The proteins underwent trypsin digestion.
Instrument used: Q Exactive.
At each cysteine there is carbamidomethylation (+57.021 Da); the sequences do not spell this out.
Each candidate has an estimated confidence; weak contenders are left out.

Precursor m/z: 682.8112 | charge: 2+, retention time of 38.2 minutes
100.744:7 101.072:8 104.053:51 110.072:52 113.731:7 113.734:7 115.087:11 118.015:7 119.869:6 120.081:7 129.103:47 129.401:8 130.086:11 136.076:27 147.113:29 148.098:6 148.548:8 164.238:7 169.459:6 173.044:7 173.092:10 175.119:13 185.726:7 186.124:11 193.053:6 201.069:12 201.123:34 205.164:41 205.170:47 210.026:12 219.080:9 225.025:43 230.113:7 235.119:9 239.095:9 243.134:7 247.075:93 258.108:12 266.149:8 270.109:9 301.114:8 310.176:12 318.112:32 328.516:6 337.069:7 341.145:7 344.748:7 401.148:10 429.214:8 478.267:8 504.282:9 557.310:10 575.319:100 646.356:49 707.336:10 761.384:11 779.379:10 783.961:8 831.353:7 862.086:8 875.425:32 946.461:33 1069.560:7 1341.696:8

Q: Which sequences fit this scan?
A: MDATANDAPPAYK 0.99

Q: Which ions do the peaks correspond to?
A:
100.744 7 ?
101.072 8 ?
104.053 51 Imm-M
110.072 52 ?
113.731 7 ?
113.734 7 ?
115.087 11 ?
118.015 7 ?
119.869 6 ?
120.081 7 ?
129.103 47 y1-H2O+
129.401 8 ?
130.086 11 y1-NH3+
136.076 27 Imm-Y
147.113 29 y1+
148.098 6 ?
148.548 8 ?
164.238 7 ?
169.459 6 ?
173.044 7 ?
173.092 10 int(AT)
175.119 13 ?
185.726 7 ?
186.124 11 ?
193.053 6 ?
201.069 12 ?
201.123 34 ?
205.164 41 ?
205.170 47 ?
210.026 12 ?
219.080 9 a2+
225.025 43 ?
230.113 7 ?
235.119 9 ?
239.095 9 ?
243.134 7 ?
247.075 93 b2+
258.108 12 ?
266.149 8 int(APP)
270.109 9 ?
301.114 8 int(AND)
310.176 12 y2+
318.112 32 b3+
328.516 6 ?
337.069 7 ?
341.145 7 ?
344.748 7 ?
401.148 10 b4-H2O+
429.214 8 y8-H2O++
478.267 8 y4+
504.282 9 ?
557.310 10 ?
575.319 100 y5+
646.356 49 y6+
707.336 10 ?
761.384 11 y7+
779.379 10 ?
783.961 8 ?
831.353 7 ?
862.086 8 ?
875.425 32 y8+
946.461 33 y9+
1069.560 7 ?
1341.696 8 ?

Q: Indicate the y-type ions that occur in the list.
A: y1, y2, y4, y5, y6, y7, y8 and y9.